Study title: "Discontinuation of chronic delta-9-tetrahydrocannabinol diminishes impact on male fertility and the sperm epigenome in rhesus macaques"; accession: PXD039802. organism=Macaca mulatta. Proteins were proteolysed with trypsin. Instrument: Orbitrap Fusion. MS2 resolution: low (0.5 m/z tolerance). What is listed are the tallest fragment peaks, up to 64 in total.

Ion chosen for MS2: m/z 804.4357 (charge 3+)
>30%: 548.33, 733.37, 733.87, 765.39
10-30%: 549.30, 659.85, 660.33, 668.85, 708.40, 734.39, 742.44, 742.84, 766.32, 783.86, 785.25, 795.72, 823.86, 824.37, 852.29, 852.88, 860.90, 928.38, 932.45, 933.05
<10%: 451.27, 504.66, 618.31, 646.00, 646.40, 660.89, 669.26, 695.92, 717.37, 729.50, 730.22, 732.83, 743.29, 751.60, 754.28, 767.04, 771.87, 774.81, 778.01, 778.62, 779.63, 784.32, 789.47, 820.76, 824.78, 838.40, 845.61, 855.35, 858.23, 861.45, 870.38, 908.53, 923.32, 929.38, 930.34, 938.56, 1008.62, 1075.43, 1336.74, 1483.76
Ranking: {"(tmtpro)-ELAVQYLNTFYGC(cam)PK(tmtpro)": "very strong, 99%"}
Modified residues: a TMTpro tag on the N-terminus, carbamidomethylation on C13 and a TMTpro tag on K15
Elemental formula: C99[13C]14H173N21[15N]4O30S
Precursor error: +0.0 ppm
Explained intensity: 53%
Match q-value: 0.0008
From protein: 72 kDa type IV collagenase (MMP2, H9Z1R6)
Protein positions: 48-62
Species: Macaca mulatta
Interpreted peaks:
451.27,y1
548.33,y2
708.40,y3
765.39,y4
928.38,y5
1075.43,y6
646.00,y8(2+)
783.86,y10(2+)
717.37,b4
845.61,b5
1008.62,b6
1336.74,b9
668.85,b9(2+)
1483.76,b10
742.44,b10(2+)
824.37,b11(2+)
852.88,b12(2+)
932.45,b13(2+)
659.85,b9-18(2+)
733.37,b10-18(2+)
549.30,y2 M+1
766.32,y4 M+1
929.38,y5 M+1